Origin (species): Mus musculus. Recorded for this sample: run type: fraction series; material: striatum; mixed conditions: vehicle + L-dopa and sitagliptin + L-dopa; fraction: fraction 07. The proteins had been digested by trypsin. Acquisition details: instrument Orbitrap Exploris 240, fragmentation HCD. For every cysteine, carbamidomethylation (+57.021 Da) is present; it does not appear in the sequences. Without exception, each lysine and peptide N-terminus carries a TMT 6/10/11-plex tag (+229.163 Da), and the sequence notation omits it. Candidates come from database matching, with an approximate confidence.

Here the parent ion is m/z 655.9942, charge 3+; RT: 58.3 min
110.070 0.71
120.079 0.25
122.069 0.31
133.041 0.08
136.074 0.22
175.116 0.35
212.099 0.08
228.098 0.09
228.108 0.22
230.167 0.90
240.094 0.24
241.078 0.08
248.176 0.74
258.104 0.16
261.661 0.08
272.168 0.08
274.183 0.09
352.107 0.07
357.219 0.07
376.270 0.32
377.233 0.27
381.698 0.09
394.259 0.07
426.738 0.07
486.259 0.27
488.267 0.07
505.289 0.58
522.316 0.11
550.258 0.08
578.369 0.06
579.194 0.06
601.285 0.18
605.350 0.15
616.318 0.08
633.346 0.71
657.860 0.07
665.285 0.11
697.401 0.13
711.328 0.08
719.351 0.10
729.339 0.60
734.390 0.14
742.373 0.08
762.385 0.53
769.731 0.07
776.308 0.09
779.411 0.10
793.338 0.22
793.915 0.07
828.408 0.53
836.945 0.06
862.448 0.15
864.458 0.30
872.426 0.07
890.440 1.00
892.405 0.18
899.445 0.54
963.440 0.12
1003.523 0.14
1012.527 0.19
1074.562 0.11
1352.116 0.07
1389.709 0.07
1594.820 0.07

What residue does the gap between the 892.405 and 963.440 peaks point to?
Gap 71.035: alanine (A), residue mass 71.037.

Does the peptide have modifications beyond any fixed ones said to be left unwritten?
Reportable modification: yes; oxidation on M12.

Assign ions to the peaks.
{"175.12": "y(1)+", "274.18": "y(2)+", "550.26": "y(4)+", "665.29": "y(5)+", "793.34": "y(6)+", "892.41": "y(7)+", "963.44": "y(8)+", "377.23": "b(1)+", "505.29": "b(2)+", "633.35": "b(3)+", "762.39": "b(4)+", "890.44": "b(5)+", "1003.52": "b(6)+", "1074.56": "b(7)+", "357.22": "y(3)-CH4SO+", "486.26": "y(4)-CH4SO+", "601.29": "y(5)-CH4SO+", "729.34": "y(6)-CH4SO+", "776.31": "y(6)-NH3+", "828.41": "y(7)-CH4SO+", "899.45": "y(8)-CH4SO+", "1012.53": "y(9)-CH4SO+", "488.27": "b(2)-NH3+", "616.32": "b(3)-NH3+", "872.43": "b(5)-H2O+", "605.35": "a(3)+", "734.39": "a(4)+", "862.45": "a(5)+", "120.08": "imm(F)", "230.17": "cleaved tag"}

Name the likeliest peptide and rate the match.
FQQEQLAVQDEM[Oxidation]VR (confident, 99%)

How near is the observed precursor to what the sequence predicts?
Compared with the calculated m/z (656.0016), the error amounts to -11.2 ppm.

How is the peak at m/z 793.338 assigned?
That peak, m/z 793.338, is y(6)+: the last 6 residues (QDEMVR), charge 1+.

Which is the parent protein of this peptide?
MICOS complex subunit Mic25 (Chchd6, Q91VN4), residues 128 to 141.

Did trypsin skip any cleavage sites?
Missed sites: 0.